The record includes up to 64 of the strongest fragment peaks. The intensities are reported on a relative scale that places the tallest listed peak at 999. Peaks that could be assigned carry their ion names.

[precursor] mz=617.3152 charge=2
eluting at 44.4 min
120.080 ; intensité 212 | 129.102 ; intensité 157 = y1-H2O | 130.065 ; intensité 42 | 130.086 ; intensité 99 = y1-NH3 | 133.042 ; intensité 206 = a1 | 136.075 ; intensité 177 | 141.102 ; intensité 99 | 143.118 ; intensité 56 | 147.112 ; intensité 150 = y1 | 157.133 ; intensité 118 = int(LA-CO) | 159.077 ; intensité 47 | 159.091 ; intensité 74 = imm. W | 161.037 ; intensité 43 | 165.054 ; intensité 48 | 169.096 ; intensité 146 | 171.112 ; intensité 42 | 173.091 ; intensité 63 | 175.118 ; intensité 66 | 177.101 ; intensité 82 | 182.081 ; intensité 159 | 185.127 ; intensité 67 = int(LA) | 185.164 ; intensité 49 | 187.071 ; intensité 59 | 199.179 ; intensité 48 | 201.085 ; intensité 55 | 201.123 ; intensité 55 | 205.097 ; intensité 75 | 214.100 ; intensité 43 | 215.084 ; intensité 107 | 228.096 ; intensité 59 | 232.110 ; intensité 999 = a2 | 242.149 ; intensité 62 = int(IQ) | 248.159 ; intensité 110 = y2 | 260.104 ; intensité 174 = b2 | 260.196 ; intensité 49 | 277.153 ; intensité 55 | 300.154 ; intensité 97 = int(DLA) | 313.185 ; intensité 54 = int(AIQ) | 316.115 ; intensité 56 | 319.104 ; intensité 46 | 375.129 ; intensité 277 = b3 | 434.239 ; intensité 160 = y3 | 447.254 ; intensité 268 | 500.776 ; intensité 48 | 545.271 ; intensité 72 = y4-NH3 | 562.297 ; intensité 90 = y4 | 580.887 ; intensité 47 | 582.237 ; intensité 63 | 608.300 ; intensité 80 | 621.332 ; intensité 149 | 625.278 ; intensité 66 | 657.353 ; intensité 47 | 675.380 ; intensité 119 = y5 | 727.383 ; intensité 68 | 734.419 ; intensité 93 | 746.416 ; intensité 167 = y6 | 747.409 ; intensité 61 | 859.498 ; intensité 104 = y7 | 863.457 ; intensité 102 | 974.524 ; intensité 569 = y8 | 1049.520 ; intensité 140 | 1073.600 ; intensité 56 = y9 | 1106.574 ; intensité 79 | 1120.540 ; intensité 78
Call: C(+57.02)VDLAIQWTK
Chance of being right: 90%
Formula: C55H88N14O16S | Share of listed intensity explained: 54% | Cleavages seen: 9 of 9 | Source protein: Conserved Edge Expressed protein (cee-1, Q19824) | Protein positions: 121-130 | Taxon: Caenorhabditis elegans | Measured neutral mass: 1232.616 Da

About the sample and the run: This one is from Caenorhabditis elegans. Recorded for this sample: material: embryos; treatment: heat stress (26 °C); extract: GFP-Trap immunoprecipitation. Protease for the digest: trypsin. Acquisition details: instrument Orbitrap Exploris 480, fragmentation HCD.